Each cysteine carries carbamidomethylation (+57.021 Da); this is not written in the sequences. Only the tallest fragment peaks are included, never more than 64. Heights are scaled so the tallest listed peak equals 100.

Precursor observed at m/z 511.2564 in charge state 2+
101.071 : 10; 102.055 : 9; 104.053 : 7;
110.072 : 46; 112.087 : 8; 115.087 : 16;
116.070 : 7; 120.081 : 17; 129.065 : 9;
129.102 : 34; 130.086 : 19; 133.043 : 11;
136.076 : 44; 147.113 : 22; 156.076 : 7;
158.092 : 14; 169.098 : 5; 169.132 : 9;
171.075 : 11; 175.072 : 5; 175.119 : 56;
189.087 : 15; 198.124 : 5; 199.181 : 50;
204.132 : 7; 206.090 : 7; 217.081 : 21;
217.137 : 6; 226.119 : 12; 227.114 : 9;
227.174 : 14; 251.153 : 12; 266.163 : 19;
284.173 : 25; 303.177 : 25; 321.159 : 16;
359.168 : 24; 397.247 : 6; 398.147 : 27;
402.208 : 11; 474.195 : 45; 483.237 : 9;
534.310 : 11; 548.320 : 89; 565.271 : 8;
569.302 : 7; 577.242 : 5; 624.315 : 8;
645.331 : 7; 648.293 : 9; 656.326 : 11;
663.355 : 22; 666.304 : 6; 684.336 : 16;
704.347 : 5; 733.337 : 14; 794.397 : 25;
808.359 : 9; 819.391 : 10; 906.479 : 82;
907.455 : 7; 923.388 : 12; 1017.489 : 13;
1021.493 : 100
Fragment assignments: 175.119 y1 +R, 548.320 y4 +PLY, 906.479 y7 +SRD, 359.168 b3 +DSR, 474.195 b4 +D, 684.336 b6 +PL, 158.092 y1-NH3, 321.159 y2-NH3, 645.331 y5-H2O, 175.072 a2, 112.087 imm. R-NH3, 136.076 imm. Y
ID: DSRDPLYR (almost certain)
Modifications: none | Calculated monoisotopic mass: 1020.4989 Da | Error: -0.6 ppm | Explained intensity: 34% | Cleavages seen: 5 of 7 | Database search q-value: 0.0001 | Species: Rattus norvegicus | Precursor neutral mass: 1020.498 Da | Order taken from the database: S2-R3, P5-L6

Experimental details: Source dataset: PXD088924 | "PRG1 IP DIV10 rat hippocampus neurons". Organism of origin: Rattus norvegicus. The sample: material: primary hippocampal neurons, immunoprecipitate; time: 10 days in vitro. Cleaved with trypsin. Acquired on Q Exactive HF-X. These are deconvoluted peaks, so an ion of higher charge, the precursor included, can appear at its 1+ m/z.